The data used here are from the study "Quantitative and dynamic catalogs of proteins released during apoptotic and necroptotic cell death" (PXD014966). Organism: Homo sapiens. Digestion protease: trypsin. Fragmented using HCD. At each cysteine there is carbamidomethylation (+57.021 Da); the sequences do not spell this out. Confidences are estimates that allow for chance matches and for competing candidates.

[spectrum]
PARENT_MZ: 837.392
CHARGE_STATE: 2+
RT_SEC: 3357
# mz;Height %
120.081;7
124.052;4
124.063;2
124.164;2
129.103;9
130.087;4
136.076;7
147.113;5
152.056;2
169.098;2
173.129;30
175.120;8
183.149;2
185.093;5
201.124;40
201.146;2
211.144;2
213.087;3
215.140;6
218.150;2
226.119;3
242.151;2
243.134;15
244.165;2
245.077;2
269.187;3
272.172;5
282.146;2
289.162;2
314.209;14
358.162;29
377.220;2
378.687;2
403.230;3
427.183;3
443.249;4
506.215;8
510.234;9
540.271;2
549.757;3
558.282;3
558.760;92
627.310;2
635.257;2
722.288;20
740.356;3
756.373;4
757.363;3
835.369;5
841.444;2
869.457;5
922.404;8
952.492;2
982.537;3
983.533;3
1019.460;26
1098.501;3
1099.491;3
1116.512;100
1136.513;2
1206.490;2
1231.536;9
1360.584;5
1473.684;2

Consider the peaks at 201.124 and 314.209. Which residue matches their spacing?
The observed gap, 113.085, agrees with the residue mass of leucine or isoleucine (L/I), 113.084.

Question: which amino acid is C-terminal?
Arginine, i.e. R.

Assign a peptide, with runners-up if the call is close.
SILEDPPSISEGCGGR - secure

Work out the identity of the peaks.
173.129  a2
175.120  y1
185.093  PS internal
201.124  b2
213.087  DP internal
215.140  LE-CO internal
243.134  LE internal
245.077  ED internal
282.146  PPS internal
289.162  y3
314.209  b3
358.162  LED internal
443.249  b4
506.215  y5
510.234  y10²⁺
540.271  b5-H2O
549.757  y11-H2O²⁺
558.282  b5
558.760  y11²⁺
635.257  y6
722.288  y7
835.369  y8
922.404  y9
952.492  b9
1019.460  y10
1098.501  y11-H2O
1099.491  y11-NH3
1116.512  y11
1231.536  y12
1360.584  y13